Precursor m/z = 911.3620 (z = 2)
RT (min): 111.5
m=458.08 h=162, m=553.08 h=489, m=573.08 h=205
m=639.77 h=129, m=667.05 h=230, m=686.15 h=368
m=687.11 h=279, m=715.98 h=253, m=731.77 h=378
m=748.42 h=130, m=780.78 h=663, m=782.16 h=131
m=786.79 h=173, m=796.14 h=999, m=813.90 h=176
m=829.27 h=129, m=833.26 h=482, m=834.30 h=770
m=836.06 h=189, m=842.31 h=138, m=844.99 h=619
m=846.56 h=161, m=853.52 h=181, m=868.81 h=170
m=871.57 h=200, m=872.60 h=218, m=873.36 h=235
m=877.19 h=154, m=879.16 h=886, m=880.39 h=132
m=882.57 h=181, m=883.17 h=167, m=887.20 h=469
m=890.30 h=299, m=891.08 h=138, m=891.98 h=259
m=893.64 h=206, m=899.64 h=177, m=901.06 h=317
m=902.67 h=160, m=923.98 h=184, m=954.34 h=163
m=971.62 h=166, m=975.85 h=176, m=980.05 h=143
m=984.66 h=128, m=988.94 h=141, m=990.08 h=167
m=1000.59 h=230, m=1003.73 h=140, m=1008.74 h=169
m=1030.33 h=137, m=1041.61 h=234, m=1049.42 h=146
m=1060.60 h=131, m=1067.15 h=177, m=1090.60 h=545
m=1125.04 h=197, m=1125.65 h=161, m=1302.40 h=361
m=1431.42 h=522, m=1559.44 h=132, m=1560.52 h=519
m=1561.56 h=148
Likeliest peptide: (+229.16)-DIDLFGS(+79.97)DEEEED
Confidence: 80%
Precursor neutral mass: 1820.709 Da
Identified fragments:
b2	458.08
b3	573.08
b4	686.15
b5	833.26
y7-98	834.30
b6	890.30
y8	988.94
b11	1559.44

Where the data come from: The sample was sourced from Mus musculus. Sample conditions: strain: Collaborative Cross strains (mixed in multiplex); material: liver; treatment: fasted 6 hours; extract: Fe-NTA phosphopeptide enrichment; multiplexed samples: male and female mice of 58 Collaborative Cross strains plus pooled reference. Protease: trypsin. Fragmentation mode: CID. The fragment scans are low resolution (about ±0.5 m/z).